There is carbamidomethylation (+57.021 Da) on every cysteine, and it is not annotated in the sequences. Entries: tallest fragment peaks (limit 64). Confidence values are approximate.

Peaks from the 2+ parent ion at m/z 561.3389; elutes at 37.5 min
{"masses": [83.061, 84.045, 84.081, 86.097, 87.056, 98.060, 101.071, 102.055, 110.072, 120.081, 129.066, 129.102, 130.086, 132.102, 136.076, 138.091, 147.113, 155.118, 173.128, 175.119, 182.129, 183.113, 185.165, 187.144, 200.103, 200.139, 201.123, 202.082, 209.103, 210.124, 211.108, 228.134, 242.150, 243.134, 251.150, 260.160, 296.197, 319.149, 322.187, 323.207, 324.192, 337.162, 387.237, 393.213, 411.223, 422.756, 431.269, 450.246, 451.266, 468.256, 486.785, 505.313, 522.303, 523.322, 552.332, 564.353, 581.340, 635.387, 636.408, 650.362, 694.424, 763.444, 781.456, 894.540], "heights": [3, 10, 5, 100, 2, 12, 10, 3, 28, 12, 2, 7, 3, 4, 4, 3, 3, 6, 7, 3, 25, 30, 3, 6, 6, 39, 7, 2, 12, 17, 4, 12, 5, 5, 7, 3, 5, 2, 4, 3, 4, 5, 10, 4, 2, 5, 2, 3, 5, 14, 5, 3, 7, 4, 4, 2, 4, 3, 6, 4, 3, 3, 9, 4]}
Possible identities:
#1 QVISLIHAQL (near certain, 99%)
PTMs: none; Chemical formula: C51H88N14O14; Error: +2.5 ppm; From protein: Exported protein (VSAL_I0430, B6ELQ2); Residues: 174-183; Species: Aliivibrio salmonicida; Observed mass: 1120.663 Da
Assignments: 84.05 = imm. Q-NH3, 86.10 = imm. L/I, 101.07 = a(1), 110.07 = imm. H, 132.10 = y(1), 173.13 = IS-CO internal, 183.11 = IS-H2O internal, 200.10 = AQ internal, 200.14 = a(2), 201.12 = IS internal, 209.10 = HA internal, 210.12 = b(2)-H2O, 211.11 = b(2)-NH3, 228.13 = b(2), 242.15 = y(2)-H2O, 243.13 = y(2)-NH3, 251.15 = IH internal, 260.16 = y(2), 322.19 = IHA internal, 323.21 = b(3)-H2O, 324.19 = b(3)-NH3, 337.16 = HAQ internal, 387.24 = b(7)-H2O^2, 411.22 = b(4)-NH3, 422.76 = b(8)-H2O^2, 450.25 = y(4)-H2O, 451.27 = SLIH internal, 468.26 = y(4), 486.79 = b(9)-H2O^2, 523.32 = b(5)-H2O, 552.33 = p-H2O^2, 581.34 = y(5), 636.41 = b(6)-H2O, 694.42 = y(6), 763.44 = y(7)-H2O, 781.46 = y(7), 894.54 = y(8)

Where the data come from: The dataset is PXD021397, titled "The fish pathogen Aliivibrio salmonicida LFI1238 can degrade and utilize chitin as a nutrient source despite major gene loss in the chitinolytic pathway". The sample was taken from Aliivibrio salmonicida LFI1238. Experimental condition: strain: LFI1238; medium: minimal medium with 1% beta-chitin as sole carbon source; time: mid-exponential phase. The sample was digested using trypsin. The fragmentation method was HCD, and the measurements were made on Q Exactive.